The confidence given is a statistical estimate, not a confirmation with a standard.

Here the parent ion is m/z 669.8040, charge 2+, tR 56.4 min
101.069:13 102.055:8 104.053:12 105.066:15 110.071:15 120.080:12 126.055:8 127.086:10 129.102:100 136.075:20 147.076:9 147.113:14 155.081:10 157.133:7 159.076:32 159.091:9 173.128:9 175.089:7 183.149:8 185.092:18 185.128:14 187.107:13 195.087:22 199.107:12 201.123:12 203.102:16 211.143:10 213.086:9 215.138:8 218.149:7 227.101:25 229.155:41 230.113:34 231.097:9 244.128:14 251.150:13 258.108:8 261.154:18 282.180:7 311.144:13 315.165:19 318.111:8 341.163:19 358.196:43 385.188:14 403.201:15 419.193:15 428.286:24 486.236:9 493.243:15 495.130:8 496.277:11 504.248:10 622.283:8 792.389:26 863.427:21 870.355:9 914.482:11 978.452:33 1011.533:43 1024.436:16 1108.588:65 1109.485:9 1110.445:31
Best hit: SAAMDAGLESMQK [near certain]
Elemental formula: C53H91N15O21S2; Monoisotopic mass: 1337.5955 Da; Share of listed intensity explained: 29%; Cleavages seen: 8 of 12; Protein match: Triokinase/FMN cyclase (Tkfc, Q8VC30); Position in protein: 472-484; Species: Mus musculus
Peak annotations: 147.11 y1, 493.24 y4, 622.28 y5, 792.39 y7, 863.43 y8, 978.45 y9, 1109.49 y10, 159.08 b2, 230.11 b3, 129.10 y1-H2O, 101.07 immonium Q, 102.06 immonium E, 104.05 immonium M

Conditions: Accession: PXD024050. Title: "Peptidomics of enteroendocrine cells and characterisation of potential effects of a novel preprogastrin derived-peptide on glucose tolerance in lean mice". Species: Mus musculus. The experiment did not involve protease digestion of the sample. Note that the instrument was Q Exactive.